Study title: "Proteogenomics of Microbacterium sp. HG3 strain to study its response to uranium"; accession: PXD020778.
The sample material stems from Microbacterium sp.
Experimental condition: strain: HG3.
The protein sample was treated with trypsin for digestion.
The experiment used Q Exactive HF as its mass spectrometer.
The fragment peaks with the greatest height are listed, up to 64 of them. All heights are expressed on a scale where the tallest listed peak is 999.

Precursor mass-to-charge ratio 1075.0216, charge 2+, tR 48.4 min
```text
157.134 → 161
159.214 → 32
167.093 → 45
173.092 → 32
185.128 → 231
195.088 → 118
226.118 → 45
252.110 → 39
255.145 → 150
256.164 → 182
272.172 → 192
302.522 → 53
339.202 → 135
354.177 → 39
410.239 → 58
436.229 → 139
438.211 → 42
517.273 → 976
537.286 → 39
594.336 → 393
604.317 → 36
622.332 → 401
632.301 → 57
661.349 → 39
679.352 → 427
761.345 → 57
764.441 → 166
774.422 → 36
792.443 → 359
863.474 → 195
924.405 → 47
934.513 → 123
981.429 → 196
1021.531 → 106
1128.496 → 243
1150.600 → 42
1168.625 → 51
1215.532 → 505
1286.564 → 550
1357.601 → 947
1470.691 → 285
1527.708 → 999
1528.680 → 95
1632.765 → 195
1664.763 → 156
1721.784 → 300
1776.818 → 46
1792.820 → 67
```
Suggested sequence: AIATAGHGIAASFGYEDGSTPR [99%]
PTMs: none; Calculated monoisotopic mass: 2148.0236 Da; Error: +2.3 ppm; Matched intensity: 93%; Observed mass: 2148.029 Da; Residues whose order the peaks leave open: A1-I2, G18-S19, P21-R22
Fragment ions:
```text
157.134 → 161 "a2"
159.214 → 32 "unknown"
167.093 → 45 "internal-GH-CO"
173.092 → 32 "internal-AT"
185.128 → 231 "b2"
195.088 → 118 "internal-GH"
226.118 → 45 "unknown"
252.110 → 39 "internal-GHG"
255.145 → 150 "y2-NH3"
256.164 → 182 "b3"
272.172 → 192 "y2"
302.522 → 53 "unknown"
339.202 → 135 "b4-H2O"
354.177 → 39 "unknown"
410.239 → 58 "b5-H2O"
436.229 → 139 "unknown"
438.211 → 42 "unknown"
517.273 → 976 "y5"
537.286 → 39 "unknown"
594.336 → 393 "a7"
604.317 → 36 "b7-H2O"
622.332 → 401 "b7"
632.301 → 57 "y6"
661.349 → 39 "b8-H2O"
679.352 → 427 "b8"
761.345 → 57 "y7"
764.441 → 166 "a9"
774.422 → 36 "b9-H2O"
792.443 → 359 "b9"
863.474 → 195 "b10"
924.405 → 47 "y8"
934.513 → 123 "b11"
981.429 → 196 "y9"
1021.531 → 106 "unknown"
1128.496 → 243 "y10"
1150.600 → 42 "b13-H2O"
1168.625 → 51 "unknown"
1215.532 → 505 "y11"
1286.564 → 550 "y12"
1357.601 → 947 "y13"
1470.691 → 285 "y14"
1527.708 → 999 "y15"
1528.680 → 95 "unknown"
1632.765 → 195 "b17"
1664.763 → 156 "y16"
1721.784 → 300 "y17"
1776.818 → 46 "b19"
1792.820 → 67 "y18"
```